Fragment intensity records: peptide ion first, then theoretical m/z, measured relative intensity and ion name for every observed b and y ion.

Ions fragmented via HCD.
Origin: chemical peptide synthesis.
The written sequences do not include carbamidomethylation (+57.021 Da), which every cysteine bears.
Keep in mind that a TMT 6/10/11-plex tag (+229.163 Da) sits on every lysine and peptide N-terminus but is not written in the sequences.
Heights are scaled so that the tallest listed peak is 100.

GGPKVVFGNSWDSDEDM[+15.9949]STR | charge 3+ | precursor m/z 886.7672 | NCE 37
[175.119 29] = y1,[276.167 16] = y2,[287.192 13] = b1,[344.213 14] = b2
[363.199 17] = y3,[399.766 36] = b4++,[449.300 89] = b5++,[498.834 100] = b6++
[510.234 19] = y4,[572.368 50] = b7++,[600.879 30] = b8++,[625.261 4] = y5
[657.900 59] = b9++,[701.416 34] = b10++,[754.304 7] = y6,[794.456 7] = b11++
[798.524 9] = b4,[851.969 43] = b12++,[895.486 4] = b13++,[897.592 13] = b5
[952.999 21] = b14++,[956.363 7] = y8,[996.661 9] = b6,[1017.520 6] = b15++
[1071.390 4] = y9,[1075.034 14] = b16++,[1143.729 3] = b7,[1200.750 3] = b8

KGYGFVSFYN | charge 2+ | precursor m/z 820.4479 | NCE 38
[133.061 12] = y1,[296.124 18] = y2,[506.305 80] = b5++,[555.839 64] = b6++
[587.428 11] = b1,[599.355 100] = b7++,[644.450 3] = b2,[672.889 13] = b8++
[754.421 3] = b9++,[807.513 4] = b3,[864.534 8] = b4,[1011.603 15] = b5
[1110.671 7] = b6,[1197.703 9] = b7,[1344.772 2] = b8

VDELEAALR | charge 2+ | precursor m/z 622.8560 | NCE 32
[175.119 100] = y1,[288.203 6] = y2,[329.239 32] = b1,[359.240 5] = y3
[430.277 73] = y4,[444.266 67] = b2,[559.320 8] = y5,[573.308 35] = b3
[672.404 30] = y6,[686.392 25] = b4,[801.446 59] = y7,[815.435 76] = b5
[886.472 43] = b6,[916.473 49] = y8,[957.509 77] = b7,[1070.593 33] = b8

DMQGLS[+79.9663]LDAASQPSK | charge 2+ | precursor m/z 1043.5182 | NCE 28
[345.197 27] = b1,[376.276 26] = y1,[476.238 17] = b2,[560.361 100] = y3
[604.296 28] = b3,[661.318 10] = b4,[688.419 12] = y4,[774.402 21] = b5
[775.451 23] = y5,[846.488 15] = y6,[917.525 49] = y7,[1032.552 17] = y8
[1145.636 12] = y9,[1169.511 13] = b8,[1312.635 5] = y10,[1526.676 3] = b12

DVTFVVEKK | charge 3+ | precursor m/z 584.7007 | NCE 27
[345.197 64] = b1,[367.270 100] = y2++,[376.276 35] = y1,[431.792 32] = y3++
[444.266 43] = b2,[481.326 42] = y4++,[530.860 21] = y5++,[545.313 22] = b3
[604.394 37] = y6++,[654.918 53] = y7++,[688.913 31] = b8++,[692.382 28] = b4
[704.452 61] = y8++,[733.534 15] = y2,[791.450 33] = b5,[862.576 13] = y3
[890.518 11] = b6,[1019.561 19] = b7

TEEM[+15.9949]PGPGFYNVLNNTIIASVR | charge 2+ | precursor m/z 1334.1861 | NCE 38
[175.119 22] = y1,[274.187 3] = y2,[331.218 17] = b1,[361.219 11] = y3
[432.257 33] = y4,[460.260 41] = b2,[545.341 19] = y5,[589.303 100] = b3
[658.425 10] = y6,[736.339 25] = b4,[759.472 8] = y7,[873.515 10] = y8
[889.483 5] = y16++,[890.413 6] = b6,[966.521 12] = y18++,[987.558 15] = y9
[1100.642 21] = y10,[1199.711 7] = y11,[1313.754 11] = y12,[1476.817 11] = y13
[1623.885 3] = y14,[1777.960 6] = y16,[1834.981 2] = y17,[1932.034 6] = y18

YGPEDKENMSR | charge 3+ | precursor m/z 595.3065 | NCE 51
[175.119 100] = y1,[262.151 20] = y2,[393.191 9] = y3,[393.234 49] = b1
[450.255 77] = b2,[497.271 5] = y6++,[507.234 38] = y4,[547.308 2] = b3
[574.821 5] = b6++,[636.277 11] = y5,[639.343 2] = b7++,[676.350 14] = b4
[696.364 3] = b8++,[791.377 41] = b5,[993.535 5] = y6,[1237.604 3] = y8

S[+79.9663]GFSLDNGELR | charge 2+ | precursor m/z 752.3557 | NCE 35
[175.119 54] = y1,[288.203 78] = y2,[397.169 22] = b1,[417.246 3] = y3
[454.190 2] = b2,[474.267 21] = y4,[588.310 100] = y5,[601.258 9] = b3
[801.375 1] = b5,[816.421 7] = y7,[903.453 11] = y8,[916.401 15] = b6
[1050.521 5] = y9,[1107.543 19] = y10